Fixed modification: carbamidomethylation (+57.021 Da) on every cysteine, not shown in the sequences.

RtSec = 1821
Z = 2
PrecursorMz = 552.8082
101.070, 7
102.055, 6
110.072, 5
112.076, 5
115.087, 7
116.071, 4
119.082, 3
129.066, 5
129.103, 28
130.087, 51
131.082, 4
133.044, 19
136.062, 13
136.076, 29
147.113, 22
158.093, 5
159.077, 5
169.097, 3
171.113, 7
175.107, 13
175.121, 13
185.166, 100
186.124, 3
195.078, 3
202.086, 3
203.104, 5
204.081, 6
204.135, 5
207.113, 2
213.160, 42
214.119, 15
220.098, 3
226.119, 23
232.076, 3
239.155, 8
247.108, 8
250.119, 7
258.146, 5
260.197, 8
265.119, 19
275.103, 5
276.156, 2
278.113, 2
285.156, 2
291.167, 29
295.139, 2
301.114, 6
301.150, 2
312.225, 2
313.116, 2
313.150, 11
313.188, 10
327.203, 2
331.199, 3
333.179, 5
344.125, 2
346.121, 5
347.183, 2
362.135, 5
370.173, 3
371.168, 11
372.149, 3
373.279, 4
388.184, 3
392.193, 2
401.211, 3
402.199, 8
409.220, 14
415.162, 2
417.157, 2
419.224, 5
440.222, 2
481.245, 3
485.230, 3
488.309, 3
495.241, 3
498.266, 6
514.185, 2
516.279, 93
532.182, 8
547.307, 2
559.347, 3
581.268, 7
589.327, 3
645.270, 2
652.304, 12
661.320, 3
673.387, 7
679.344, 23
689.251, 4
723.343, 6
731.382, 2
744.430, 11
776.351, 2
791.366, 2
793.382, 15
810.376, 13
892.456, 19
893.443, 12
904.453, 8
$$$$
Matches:
1. VIVNYPQSGK	firm
Mods: none | Calculated monoisotopic mass: 1103.5975 Da | Precursor error: +3.9 ppm | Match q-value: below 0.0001 | Protein match: Outer membrane lipoprotein BamD-like domain-containing protein (HMPREF9195_01498, A0AA87TEJ1) | Location: 157-166 | Neutral mass: 1103.602 Da | Order taken from the database: V1-I2
Fragment assignments: {"Imm-Q": 101.070, "y1-H2O": 129.103, "y1-NH3": 130.087, "Imm-Y": 136.076, "y1": 147.113, "a2": 185.166, "y2-H2O": 186.124, "y2": 204.135, "b2": 213.160, "internal VN": 214.119, "internal PQ": 226.119, "internal NY-CO": 250.119, "internal NY": 278.113, "y3": 291.167, "internal PQS-H2O": 295.139, "b3": 312.225, "internal PQS": 313.150, "internal IVN": 327.203, "internal PQSG": 370.173, "y4-H2O": 401.211, "y4-NH3": 402.199, "y4": 419.224, "y5-H2O": 498.266, "y5": 516.279, "b5": 589.327, "y6-H2O": 661.320, "y6": 679.344, "y7-NH3": 776.351, "y7": 793.382, "y8": 892.456}
Likely also present: EYSAAGDSFR (2+, m/z 551.75): y1 175.121, y3 409.220, y5 581.268, y6 652.304, y7 723.343, y8 810.376

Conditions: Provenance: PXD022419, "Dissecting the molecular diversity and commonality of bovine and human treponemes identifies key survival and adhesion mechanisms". Sample conditions: material: cell pellet. Digest: trypsin. The instrument used was Q Exactive.